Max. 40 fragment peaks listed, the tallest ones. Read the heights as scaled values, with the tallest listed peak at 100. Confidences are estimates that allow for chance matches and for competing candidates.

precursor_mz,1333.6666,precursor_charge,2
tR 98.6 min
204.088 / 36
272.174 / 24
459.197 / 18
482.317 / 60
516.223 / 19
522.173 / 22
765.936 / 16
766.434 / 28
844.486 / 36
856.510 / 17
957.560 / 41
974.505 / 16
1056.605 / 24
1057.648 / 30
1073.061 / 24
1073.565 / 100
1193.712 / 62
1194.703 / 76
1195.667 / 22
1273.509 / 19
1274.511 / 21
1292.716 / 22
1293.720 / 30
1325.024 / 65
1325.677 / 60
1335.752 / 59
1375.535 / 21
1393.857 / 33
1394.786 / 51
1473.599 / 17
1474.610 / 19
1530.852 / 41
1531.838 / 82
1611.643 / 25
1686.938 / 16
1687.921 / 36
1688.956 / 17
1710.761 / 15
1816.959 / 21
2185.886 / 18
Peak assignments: y2 +PR = 272.174 | y4 +PI = 482.317 | y8 = 856.510 | y9 +T = 957.560 | y10 +V = 1056.605 | y14 = 1530.852 | y14++ = 765.936 | y16 +GV = 1686.938 | y20++ = 1073.061 | b4 = 522.173 | b11 = 1273.509 | b13 +TV = 1473.599 | internal-PTME = 459.197 | y14++ M+1 = 766.434 | b11 M+1 = 1274.511 | b13 M+1 = 1474.610
Putative peptide: C[Pyro-carbamidomethyl]SYQPTMEGVHTVHVTFAGVPIPR (prob. 0.35)
Precursor neutral mass: 2665.319 Da

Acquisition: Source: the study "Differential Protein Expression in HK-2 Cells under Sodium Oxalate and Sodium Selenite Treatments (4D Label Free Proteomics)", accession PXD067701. Sampled organism(s): Homo sapiens. Sample details: strain: HK-2; material: cells; treatment: sodium oxalate. Proteins were proteolysed with trypsin. Spectra from Q Exactive, fragmentation method HCD.